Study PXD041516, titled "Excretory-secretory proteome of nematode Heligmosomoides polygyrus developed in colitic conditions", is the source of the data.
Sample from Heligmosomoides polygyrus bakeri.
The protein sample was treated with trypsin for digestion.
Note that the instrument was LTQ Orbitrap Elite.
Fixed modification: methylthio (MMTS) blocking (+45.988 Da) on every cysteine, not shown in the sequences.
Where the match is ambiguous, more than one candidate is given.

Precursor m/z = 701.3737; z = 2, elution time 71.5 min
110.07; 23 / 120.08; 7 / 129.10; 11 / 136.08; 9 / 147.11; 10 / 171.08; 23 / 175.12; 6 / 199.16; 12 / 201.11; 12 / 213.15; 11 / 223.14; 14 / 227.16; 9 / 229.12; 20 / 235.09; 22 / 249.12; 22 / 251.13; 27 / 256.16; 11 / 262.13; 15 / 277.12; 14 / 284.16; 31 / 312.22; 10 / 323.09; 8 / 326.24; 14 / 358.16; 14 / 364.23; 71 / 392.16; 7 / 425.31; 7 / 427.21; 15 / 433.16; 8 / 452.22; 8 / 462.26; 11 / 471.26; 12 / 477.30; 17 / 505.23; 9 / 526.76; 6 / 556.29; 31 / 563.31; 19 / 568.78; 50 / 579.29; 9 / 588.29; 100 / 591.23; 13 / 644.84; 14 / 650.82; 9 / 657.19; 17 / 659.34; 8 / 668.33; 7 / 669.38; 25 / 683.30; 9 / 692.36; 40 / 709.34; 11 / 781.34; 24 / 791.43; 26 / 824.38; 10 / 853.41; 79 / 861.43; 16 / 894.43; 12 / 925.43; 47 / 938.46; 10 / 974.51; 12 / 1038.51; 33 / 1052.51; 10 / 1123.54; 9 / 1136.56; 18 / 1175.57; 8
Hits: {"LLHITDSGIGM[+15.9949]TK": "99%"}
Modified residues: oxidation on M11
Formula: C60H104N16O20S
Precursor mass error: -0.4 ppm
Explained intensity: 45%
Observed mass: 1400.733 Da
Order taken from the database: S7-I9, G10-T12
Marked peaks: 110.07 immonium H | 147.11 y1 | 364.23 b3 | 452.22 y4 | 556.29 y11-CH4SO²⁺ | 568.78 b11-H2O²⁺ | 579.29 y11-H2O²⁺ | 588.29 y11²⁺ | 644.84 y12²⁺ | 669.38 parent-CH4SO²⁺ | 692.36 parent-H2O²⁺ | 709.34 y7 | 824.38 y8 | 861.43 y9-CH4SO | 925.43 y9 | 974.51 y10-CH4SO | 1038.51 y10 | 1136.56 b11-H2O | 1175.57 y11